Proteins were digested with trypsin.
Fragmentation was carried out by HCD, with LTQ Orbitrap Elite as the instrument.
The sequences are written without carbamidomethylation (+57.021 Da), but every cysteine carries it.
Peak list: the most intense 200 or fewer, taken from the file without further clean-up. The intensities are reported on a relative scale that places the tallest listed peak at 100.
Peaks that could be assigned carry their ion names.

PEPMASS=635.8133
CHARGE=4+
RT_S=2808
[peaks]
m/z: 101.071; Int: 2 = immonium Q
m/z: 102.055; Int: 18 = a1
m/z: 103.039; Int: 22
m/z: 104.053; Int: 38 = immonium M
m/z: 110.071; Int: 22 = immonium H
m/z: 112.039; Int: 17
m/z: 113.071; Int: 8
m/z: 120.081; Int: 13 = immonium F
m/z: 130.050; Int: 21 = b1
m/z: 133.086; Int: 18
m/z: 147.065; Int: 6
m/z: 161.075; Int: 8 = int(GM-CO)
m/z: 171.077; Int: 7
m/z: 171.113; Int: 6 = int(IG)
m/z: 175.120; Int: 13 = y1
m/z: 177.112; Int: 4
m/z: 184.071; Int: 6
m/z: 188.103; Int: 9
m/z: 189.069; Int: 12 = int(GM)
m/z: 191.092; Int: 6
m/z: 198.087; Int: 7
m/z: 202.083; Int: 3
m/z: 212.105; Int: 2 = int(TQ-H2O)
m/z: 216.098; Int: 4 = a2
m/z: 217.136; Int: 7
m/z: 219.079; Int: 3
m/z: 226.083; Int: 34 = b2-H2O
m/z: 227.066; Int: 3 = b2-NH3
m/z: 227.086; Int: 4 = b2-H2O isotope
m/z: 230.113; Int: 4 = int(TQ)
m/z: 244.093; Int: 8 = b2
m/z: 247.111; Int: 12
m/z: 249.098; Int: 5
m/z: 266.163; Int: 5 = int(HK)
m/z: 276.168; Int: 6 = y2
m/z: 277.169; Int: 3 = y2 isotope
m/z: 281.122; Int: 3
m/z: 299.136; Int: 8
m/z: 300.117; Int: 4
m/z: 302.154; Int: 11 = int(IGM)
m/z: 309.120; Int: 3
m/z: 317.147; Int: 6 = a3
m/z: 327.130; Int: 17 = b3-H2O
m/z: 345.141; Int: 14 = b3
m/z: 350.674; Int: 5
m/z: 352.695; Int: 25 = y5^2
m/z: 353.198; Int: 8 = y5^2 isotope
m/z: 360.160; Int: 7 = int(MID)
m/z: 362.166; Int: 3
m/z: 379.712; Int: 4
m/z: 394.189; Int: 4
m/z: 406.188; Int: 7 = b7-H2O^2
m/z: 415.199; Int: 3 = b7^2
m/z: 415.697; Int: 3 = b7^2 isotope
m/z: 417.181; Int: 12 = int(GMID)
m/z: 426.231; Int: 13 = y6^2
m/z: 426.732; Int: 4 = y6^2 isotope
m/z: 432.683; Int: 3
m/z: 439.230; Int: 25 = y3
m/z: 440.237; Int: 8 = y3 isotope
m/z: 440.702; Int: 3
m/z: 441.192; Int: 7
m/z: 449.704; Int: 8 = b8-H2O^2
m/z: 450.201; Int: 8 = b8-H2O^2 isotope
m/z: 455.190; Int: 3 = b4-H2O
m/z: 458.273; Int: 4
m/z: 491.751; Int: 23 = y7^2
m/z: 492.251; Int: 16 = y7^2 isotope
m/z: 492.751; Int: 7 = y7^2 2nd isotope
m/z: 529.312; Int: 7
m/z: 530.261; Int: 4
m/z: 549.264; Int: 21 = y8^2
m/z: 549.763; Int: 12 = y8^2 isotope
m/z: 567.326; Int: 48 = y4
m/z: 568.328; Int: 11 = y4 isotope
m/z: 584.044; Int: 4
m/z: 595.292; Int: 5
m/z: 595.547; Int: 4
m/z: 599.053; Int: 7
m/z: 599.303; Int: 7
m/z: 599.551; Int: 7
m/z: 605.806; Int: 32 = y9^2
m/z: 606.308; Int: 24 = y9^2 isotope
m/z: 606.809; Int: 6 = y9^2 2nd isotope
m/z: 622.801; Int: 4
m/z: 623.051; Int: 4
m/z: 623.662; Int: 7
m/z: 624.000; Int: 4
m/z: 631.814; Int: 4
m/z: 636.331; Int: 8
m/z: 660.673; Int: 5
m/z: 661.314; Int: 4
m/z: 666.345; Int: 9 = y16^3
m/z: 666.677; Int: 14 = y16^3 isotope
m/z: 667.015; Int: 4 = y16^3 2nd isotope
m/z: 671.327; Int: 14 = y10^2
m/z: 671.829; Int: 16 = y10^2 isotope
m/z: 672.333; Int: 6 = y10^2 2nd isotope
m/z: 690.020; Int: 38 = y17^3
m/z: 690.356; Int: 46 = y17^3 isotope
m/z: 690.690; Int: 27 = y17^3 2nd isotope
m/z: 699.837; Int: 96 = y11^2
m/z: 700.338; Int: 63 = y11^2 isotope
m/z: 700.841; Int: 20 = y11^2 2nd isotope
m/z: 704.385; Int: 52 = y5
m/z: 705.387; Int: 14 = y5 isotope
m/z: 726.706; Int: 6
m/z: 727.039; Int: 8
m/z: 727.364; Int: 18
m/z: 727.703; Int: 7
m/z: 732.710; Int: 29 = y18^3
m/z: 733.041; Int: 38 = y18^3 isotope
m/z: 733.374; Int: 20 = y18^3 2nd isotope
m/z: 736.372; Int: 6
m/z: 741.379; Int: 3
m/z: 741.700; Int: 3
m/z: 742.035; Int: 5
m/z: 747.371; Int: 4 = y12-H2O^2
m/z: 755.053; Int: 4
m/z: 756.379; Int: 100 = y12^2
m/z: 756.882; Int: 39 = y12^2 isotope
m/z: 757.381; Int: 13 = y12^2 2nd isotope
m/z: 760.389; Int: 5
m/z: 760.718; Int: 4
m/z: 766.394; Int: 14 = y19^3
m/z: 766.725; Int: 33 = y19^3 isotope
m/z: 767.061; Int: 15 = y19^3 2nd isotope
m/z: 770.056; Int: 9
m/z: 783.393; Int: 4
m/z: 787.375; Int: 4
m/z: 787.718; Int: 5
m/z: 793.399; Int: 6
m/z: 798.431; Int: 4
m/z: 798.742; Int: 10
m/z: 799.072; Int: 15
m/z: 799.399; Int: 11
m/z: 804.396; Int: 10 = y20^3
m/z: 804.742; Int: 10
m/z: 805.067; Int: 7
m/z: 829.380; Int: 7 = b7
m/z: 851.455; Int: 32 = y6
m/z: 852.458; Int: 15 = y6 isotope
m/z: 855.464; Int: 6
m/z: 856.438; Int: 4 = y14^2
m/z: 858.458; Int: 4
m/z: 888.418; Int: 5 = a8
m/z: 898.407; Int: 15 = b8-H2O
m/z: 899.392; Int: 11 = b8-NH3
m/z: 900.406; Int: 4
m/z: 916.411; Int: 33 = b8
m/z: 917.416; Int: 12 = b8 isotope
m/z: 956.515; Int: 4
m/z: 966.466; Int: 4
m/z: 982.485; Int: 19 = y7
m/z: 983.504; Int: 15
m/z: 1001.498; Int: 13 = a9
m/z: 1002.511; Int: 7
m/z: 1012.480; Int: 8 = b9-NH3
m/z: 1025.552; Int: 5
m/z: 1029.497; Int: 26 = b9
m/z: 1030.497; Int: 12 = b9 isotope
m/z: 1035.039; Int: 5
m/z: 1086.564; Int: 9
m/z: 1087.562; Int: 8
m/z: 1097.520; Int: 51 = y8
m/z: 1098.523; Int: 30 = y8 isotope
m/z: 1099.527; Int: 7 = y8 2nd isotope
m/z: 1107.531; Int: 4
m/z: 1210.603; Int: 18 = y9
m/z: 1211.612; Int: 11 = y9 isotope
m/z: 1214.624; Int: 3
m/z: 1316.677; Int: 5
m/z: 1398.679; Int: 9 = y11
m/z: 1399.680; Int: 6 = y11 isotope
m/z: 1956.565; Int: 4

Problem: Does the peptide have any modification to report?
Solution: Yes, it is modified: acetylation on the N-terminus.

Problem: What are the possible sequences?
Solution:
1) (ac)-SNTQAERSIIGMIDMFHKYTR [98%]